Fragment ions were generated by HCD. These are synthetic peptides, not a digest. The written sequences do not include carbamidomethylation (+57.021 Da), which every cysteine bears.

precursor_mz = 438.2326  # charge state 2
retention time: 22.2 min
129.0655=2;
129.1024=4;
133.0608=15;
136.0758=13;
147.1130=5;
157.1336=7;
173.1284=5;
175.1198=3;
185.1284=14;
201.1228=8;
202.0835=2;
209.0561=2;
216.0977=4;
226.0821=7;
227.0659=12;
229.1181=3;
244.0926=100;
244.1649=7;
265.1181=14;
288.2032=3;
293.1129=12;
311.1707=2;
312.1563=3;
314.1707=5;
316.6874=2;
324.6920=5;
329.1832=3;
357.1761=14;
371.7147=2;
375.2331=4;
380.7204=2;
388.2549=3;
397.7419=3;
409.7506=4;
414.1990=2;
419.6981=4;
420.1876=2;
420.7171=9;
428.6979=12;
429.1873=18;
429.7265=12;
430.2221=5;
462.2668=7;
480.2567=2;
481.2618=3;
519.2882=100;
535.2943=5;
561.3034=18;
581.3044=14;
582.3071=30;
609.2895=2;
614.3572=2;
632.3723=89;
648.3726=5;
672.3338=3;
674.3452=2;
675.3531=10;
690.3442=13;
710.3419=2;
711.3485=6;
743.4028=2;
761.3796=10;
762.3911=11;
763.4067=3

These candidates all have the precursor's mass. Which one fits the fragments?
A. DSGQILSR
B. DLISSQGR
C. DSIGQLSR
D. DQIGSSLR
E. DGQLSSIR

D, namely DQIGSSLR.

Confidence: 99%
Fragment assignments: int. SL-CO = 173.13, y1 = 175.12, int. SL = 201.12, a2 = 216.10, b2-H2O = 226.08, b2-NH3 = 227.07, b2 = 244.09, y2 = 288.20, y6++ = 316.69, a3 = 329.18, b3 = 357.18, y7-H2O++ = 371.71, y3 = 375.23, y7++ = 380.72, b4 = 414.20, y4 = 462.27, y5 = 519.29, y6-H2O = 614.36, y6 = 632.37, y7-NH3 = 743.40